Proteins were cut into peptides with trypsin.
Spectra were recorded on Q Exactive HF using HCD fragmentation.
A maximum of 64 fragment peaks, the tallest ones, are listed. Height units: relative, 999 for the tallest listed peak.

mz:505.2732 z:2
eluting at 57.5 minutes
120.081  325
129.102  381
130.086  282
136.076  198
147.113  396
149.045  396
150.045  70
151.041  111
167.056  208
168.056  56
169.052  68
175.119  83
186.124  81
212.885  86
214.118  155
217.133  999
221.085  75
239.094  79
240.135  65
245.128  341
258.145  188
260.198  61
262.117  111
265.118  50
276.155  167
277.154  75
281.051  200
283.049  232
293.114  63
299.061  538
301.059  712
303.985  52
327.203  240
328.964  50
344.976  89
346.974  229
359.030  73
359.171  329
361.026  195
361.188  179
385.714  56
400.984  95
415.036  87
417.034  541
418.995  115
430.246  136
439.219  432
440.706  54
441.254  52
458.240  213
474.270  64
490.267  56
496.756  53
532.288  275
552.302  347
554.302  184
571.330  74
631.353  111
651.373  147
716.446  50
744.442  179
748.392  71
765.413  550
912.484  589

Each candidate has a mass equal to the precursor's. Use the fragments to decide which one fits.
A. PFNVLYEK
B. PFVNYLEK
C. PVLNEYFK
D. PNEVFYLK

A. Compare the matched b and y ions: 11 for A, 7 for B, 2 for C and 3 for D.

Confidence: very high
Peak annotations:
| m/z | ion |
|---|---|
| 120.081 | imm. F |
| 129.102 | y1-18 |
| 130.086 | y1-17 |
| 136.076 | imm. Y |
| 147.113 | y1 |
| 186.124 | NV-28 internal |
| 214.118 | NV internal |
| 217.133 | a2 |
| 245.128 | b2 |
| 258.145 | y2-18 |
| 262.117 | FN internal |
| 265.118 | YE-28 internal |
| 276.155 | y2 |
| 277.154 | LY internal |
| 293.114 | YE internal |
| 327.203 | NVL internal |
| 359.171 | b3 |
| 361.188 | FNV internal |
| 430.246 | a4 |
| 439.219 | y3 |
| 458.240 | b4 |
| 474.270 | FNVL internal |
| 490.267 | NVLY internal |
| 496.756 | precursor-17^2 |
| 552.302 | y4 |
| 554.302 | b5-17 |
| 571.330 | b5 |
| 651.373 | y5 |
| 748.392 | y6-17 |
| 765.413 | y6 |
| 912.484 | y7 |